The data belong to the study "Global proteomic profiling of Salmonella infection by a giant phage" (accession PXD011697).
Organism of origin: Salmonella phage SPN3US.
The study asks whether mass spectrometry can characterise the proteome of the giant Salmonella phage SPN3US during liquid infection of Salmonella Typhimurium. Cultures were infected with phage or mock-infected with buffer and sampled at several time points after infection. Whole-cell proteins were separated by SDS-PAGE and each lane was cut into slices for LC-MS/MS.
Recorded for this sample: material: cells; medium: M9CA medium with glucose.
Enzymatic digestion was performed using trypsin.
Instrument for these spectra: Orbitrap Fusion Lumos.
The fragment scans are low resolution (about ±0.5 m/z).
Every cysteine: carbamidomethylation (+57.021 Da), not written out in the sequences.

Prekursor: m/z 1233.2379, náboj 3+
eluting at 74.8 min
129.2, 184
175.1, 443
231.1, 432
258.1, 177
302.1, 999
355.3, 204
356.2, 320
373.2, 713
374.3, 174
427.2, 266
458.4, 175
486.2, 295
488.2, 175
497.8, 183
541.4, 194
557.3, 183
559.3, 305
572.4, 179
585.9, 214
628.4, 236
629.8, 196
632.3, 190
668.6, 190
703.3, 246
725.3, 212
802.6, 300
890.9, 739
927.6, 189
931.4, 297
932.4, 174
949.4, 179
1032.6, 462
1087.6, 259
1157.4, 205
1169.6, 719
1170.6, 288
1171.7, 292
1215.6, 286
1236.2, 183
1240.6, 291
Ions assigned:
- 175.1: y1
- 231.1: b2
- 302.1: b3
- 373.2: b4
- 374.3: b4+i
- 486.2: b5
- 632.3: y5
- 703.3: y6
- 725.3: b8-H2O
- 802.6: y7
- 931.4: y8
- 932.4: y8+i
- 1032.6: y9
- 1087.6: a11
- 1169.6: y10
- 1170.6: y10+i
- 1240.6: y11
Candidate peptides:
1. TEAAIDAADEKIEN[+0.9840]GEEMPEEAIAHTEVAQESIR [tentative]
Precursor neutral mass: 3696.692 Da